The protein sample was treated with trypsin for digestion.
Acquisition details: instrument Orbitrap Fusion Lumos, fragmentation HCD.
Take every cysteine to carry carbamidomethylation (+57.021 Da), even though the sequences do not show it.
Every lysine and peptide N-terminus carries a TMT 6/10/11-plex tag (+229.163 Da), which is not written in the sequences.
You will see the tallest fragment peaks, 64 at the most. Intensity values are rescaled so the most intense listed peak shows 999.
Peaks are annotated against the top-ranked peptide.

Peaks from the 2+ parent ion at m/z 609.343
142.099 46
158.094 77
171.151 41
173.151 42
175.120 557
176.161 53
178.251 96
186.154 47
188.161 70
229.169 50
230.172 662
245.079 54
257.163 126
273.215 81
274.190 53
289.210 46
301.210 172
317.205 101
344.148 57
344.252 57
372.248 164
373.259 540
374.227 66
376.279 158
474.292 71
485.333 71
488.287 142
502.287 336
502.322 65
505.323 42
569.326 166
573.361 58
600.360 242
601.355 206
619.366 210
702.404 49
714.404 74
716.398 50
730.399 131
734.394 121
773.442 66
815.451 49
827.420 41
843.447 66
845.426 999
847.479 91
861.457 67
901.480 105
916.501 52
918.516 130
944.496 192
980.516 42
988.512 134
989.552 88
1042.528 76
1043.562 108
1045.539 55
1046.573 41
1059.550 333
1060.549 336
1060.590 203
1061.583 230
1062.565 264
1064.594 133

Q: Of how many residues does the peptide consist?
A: Peptide length = 9 residues.

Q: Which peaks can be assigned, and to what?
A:
* 158.094 = y1-NH3
* 175.120 = y1
* 230.172 = cleaved tag
* 245.079 = int(ED)
* 257.163 = y2-NH3
* 274.190 = y2
* 289.210 = a1
* 317.205 = b1
* 344.148 = int(VED)
* 373.259 = y3
* 374.227 = b2
* 474.292 = a3
* 488.287 = y4
* 502.287 = b3
* 573.361 = a4
* 601.355 = b4
* 702.404 = a5
* 716.398 = y6
* 730.399 = b5
* 827.420 = b6-H2O
* 845.426 = b6
* 901.480 = y8
* 916.501 = a7
* 944.496 = b7
* 1043.562 = b8

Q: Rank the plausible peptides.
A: SGQVEDVVR
Match confidence: 0.99

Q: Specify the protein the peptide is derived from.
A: Adenylate cyclase (Dhaf_2542, B8FUF5), residues 287 to 295.